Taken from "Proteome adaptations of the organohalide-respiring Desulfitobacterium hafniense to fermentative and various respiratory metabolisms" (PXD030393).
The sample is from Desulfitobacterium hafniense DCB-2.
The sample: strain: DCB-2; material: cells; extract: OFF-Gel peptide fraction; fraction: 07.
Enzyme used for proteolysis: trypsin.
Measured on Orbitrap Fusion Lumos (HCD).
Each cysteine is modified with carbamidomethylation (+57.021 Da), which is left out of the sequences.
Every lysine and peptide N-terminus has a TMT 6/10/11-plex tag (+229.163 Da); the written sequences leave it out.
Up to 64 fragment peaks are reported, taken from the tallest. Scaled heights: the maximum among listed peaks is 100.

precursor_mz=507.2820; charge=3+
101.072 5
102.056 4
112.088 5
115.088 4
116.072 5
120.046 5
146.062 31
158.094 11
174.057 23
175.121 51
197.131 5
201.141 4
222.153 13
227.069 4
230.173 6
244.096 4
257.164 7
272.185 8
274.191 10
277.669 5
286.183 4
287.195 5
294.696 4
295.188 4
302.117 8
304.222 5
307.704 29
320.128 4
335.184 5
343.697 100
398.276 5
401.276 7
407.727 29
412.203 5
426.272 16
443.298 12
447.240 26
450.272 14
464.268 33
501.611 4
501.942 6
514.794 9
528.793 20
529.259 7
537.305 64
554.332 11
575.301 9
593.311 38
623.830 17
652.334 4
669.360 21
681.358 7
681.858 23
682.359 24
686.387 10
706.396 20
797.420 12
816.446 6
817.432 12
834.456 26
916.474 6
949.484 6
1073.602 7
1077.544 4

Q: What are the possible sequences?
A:
* GRQDQIEW[Trp->Kynurenin]VR: 90%

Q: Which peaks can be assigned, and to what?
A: 101.072 [imm. Q], 102.056 [imm. E], 112.088 [imm. R-NH3], 158.094 [y1-NH3], 175.121 [y1], 222.153 [b2²⁺], 230.173 [whole tag], 244.096 [int(QD)], 257.164 [y2-NH3], 274.191 [y2], 277.669 [b3-NH3²⁺], 286.183 [b3²⁺], 287.195 [b1], 302.117 [int(EW[Trp->Kynurenin]-H2O)], 320.128 [int(EW[Trp->Kynurenin])], 335.184 [b4-NH3²⁺], 343.697 [b4²⁺], 407.727 [b5²⁺], 426.272 [b2-NH3], 443.298 [b2], 447.240 [y3-NH3], 464.268 [y3], 501.611 [precursor-NH3³⁺], 501.942 [precursor-NH3³⁺ 13C], 528.793 [b7²⁺], 554.332 [b3-NH3], 575.301 [y4-H2O], 593.311 [y4], 623.830 [b8²⁺], 669.360 [b4-NH3], 686.387 [b4], 706.396 [y5], 797.420 [b5-NH3], 816.446 [y6-H2O], 817.432 [y6-NH3], 834.456 [y6], 949.484 [y7], 1077.544 [y8]

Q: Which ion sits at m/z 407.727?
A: The peak at m/z 407.727 is b5²⁺: the first 5 residues (GRQDQ), charge 2+.

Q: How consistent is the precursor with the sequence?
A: m/z calculated: 507.2775. Resulting error: +8.9 ppm.